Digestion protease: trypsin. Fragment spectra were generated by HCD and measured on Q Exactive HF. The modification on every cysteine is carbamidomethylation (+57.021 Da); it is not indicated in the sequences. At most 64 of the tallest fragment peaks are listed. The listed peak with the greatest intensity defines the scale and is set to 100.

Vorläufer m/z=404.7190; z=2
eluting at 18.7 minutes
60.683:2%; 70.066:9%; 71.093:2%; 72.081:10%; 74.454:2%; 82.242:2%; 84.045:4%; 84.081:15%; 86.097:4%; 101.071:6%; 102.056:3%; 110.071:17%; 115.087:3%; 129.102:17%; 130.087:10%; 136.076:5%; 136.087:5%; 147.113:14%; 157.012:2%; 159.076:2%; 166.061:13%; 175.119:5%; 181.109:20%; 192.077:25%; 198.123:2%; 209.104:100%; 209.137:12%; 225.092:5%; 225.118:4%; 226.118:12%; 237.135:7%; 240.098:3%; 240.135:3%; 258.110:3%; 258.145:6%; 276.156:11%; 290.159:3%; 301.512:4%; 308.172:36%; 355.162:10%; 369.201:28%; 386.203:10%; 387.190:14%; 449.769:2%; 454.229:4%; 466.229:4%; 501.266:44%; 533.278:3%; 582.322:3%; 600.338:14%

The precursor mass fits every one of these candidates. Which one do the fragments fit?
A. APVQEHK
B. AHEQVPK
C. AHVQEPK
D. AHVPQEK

Pick D, AHVPQEK.

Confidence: very high, 99%
Annotation:
70.066 Imm-P
72.081 Imm-V
84.045 Imm-E-H2O
84.081 Imm-K-NH3
101.071 Imm-Q
102.056 Imm-E
110.071 Imm-H
129.102 y1-H2O+
130.087 y1-NH3+
147.113 y1+
181.109 a2+
198.123 int(PQ-CO)
209.104 b2+
226.118 int(PQ)
237.135 int(HV)
240.098 int(QE-H2O)
258.110 int(QE)
258.145 y2-H2O+
276.156 y2+
290.159 b3-H2O+
308.172 b3+
355.162 int(PQE)
369.201 y6++
386.203 y3-H2O+
387.190 y3-NH3+
454.229 int(VPQE)
501.266 y4+
533.278 b5+
582.322 y5-H2O+
600.338 y5+